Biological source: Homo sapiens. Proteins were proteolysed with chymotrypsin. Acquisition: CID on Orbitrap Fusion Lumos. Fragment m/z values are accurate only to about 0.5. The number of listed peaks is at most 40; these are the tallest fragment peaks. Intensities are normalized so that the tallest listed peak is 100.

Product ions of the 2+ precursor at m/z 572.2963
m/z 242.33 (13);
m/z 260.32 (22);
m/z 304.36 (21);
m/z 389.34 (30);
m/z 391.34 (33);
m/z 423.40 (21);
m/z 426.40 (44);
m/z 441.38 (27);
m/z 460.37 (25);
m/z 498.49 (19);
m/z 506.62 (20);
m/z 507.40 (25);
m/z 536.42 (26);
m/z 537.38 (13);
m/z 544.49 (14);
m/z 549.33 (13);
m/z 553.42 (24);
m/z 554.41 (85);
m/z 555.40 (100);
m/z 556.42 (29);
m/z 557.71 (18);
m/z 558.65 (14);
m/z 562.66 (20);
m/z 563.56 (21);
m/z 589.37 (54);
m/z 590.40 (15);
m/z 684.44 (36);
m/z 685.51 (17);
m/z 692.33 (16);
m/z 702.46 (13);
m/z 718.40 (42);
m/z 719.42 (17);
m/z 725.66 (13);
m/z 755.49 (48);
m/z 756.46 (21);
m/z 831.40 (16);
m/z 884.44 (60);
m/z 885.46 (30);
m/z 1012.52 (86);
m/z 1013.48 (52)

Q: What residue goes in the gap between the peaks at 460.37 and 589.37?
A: Spacing 129.00 -> glutamate (E), residue mass 129.04.

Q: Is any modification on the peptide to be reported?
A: No, none to report.

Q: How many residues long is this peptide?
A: A total of 11 residues.

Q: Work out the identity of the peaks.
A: 260.32 = y2, 389.34 = y3, 426.40 = b5, 460.37 = y4, 555.40 = b6, 556.42 = b6 M+1, 563.56 = precursor-H2O++, 589.37 = y5, 590.40 = y5 M+1, 684.44 = b7, 685.51 = b7 M+1, 718.40 = y6, 719.42 = y6 M+1, 755.49 = b8, 756.46 = b8 M+1, 831.40 = y7, 884.44 = b9, 885.46 = b9 M+1, 1012.52 = b10, 1013.48 = b10 M+1

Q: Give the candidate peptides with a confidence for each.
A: AGALLEEAEQL
ID confidence: confident, 99%

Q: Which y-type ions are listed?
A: y2, y3, y4, y5, y6 and y7.